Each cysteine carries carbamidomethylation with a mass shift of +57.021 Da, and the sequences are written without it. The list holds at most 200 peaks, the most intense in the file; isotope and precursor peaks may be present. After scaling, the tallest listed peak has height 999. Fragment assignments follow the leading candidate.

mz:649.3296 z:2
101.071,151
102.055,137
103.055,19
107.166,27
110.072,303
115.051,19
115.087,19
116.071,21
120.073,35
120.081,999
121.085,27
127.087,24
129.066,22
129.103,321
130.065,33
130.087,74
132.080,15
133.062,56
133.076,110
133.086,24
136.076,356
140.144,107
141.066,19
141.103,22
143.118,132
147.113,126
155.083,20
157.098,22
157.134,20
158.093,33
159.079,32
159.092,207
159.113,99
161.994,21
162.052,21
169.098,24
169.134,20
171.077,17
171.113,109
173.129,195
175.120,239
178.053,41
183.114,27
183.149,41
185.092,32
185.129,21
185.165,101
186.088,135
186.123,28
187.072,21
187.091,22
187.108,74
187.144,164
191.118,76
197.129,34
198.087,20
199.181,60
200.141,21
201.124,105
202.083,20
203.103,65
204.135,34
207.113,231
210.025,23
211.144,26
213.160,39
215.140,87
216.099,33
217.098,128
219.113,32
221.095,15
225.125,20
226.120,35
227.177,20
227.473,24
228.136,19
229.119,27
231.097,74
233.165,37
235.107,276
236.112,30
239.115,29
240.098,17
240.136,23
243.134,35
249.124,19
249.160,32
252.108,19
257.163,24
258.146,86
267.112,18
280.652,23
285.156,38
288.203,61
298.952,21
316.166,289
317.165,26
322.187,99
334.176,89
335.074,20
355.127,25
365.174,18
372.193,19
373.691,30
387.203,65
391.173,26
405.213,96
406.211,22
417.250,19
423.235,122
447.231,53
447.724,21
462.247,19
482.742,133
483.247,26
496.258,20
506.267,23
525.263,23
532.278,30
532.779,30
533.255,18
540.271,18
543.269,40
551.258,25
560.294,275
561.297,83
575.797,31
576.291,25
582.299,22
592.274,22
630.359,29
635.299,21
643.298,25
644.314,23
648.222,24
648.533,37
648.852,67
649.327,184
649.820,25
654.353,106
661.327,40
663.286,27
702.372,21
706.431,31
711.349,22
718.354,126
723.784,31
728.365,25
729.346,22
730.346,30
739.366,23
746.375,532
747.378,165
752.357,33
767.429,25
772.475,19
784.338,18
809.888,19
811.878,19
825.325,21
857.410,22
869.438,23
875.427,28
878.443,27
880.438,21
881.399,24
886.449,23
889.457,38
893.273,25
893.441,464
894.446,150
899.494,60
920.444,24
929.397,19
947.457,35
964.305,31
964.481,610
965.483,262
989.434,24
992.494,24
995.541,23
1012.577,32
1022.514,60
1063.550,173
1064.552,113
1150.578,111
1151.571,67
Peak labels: 120.081 [Imm-F], 964.481 [y7], 746.375 [y5], 893.441 [y6], 110.072 [Imm-H], 316.166 [b3-18], 235.107 [b2], 560.294 [y4], 965.483 [y7 13C], 175.120 [y1], 207.113 [a2], 159.092 [Imm-W], 649.327 [precursor^2], 1063.550 [y8], 747.378 [y5 13C], 894.446 [y6 13C], 482.742 [y7^2], 143.118 [internal-VA-28], 217.098 [b2-18], 423.235 [y3], 1064.552 [y8 13C], 1150.578 [y9], 171.113 [internal-VA], 159.113 [internal-SV-28], 322.187 [y2], 405.213 [b4], 334.176 [b3], 258.146 [internal-SVA], 561.297 [y4 13C], 191.118 [internal-AF-28], 187.108 [internal-SV], 387.203 [b4-18], 543.269 [y4-17], 947.457 [y7-17], 158.093 [y1-17], 219.113 [internal-AF], 575.797 [y9^2], 532.278 [y8^2], 532.779 [y8^2 13C], 373.691 [y5^2], 236.112 [b2 13C], 239.115 [internal-HT], 875.427 [b7], 121.085 [Imm-F 13C], 483.247 [y7^2 13C], 728.365 [y5-18], 169.098 [internal-SV-18], 240.136 [internal-SVA-18], 857.410 [b7-18], 406.211 [y3-17], 729.346 [y5-17], 249.124 [internal-TF], 365.174 [y5-17^2]
Putative peptide: FSVAFWHTFR
Assignment confidence: 99%
Other possibilities: none in contention
Modifications: none | Calculated mass: 1296.6404 Da | Precursor mass error: +3.3 ppm | Share of listed intensity explained: 57% | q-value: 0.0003 | Residues whose order the peaks leave open: none

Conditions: Source species: Rosa x damascena. Proteomic profiling of exosomes derived from Rosa damascena stem cells. Exosome proteins were separated by SDS-PAGE and the gel was cut into molecular-weight fractions that were digested and analysed by LC-MS/MS. The sample: material: stem cell-derived exosome; extract: SDS-PAGE in-gel tryptic digest. Enzyme: trypsin. The instrument in this experiment was Q Exactive.